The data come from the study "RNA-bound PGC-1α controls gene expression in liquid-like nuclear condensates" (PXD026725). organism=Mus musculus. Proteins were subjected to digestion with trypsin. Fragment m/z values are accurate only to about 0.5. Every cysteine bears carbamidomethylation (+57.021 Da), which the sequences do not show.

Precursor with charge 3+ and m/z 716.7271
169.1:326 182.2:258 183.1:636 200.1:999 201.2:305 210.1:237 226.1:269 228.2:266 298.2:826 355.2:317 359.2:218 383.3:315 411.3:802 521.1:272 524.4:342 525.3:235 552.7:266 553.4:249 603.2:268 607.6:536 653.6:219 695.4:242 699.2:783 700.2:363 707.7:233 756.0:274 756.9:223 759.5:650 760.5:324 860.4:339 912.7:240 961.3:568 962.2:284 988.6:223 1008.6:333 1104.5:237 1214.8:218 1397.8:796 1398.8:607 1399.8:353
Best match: QVPAEILPSPQKTPEVTASR
Certainty: high
Modifications: none; Chemical formula: C94H158N26O31; Calculated monoisotopic mass: 2147.1586 Da; Share of listed intensity explained: 46%; Bond coverage: 8 of 19; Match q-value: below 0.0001; Precursor neutral mass: 2147.159 Da
Matched peaks:
169.1 326 n/a
182.2 258 n/a
183.1 636 n/a
200.1 999 a2
201.2 305 n/a
210.1 237 b2-H2O
226.1 269 n/a
228.2 266 b2
298.2 826 n/a
355.2 317 n/a
359.2 218 n/a
383.3 315 n/a
411.3 802 n/a
521.1 272 n/a
524.4 342 n/a
525.3 235 n/a
552.7 266 n/a
553.4 249 n/a
603.2 268 n/a
607.6 536 y11²⁺
653.6 219 n/a
695.4 242 b13²⁺
699.2 783 y13²⁺
700.2 363 n/a
707.7 233 n/a
756.0 274 y14²⁺
756.9 223 n/a
759.5 650 y7
760.5 324 y7 M+1
860.4 339 y8
912.7 240 y17²⁺
961.3 568 y18²⁺
962.2 284 n/a
988.6 223 y9
1008.6 333 n/a
1104.5 237 n/a
1214.8 218 n/a
1397.8 796 y13
1398.8 607 y13 M+1
1399.8 353 n/a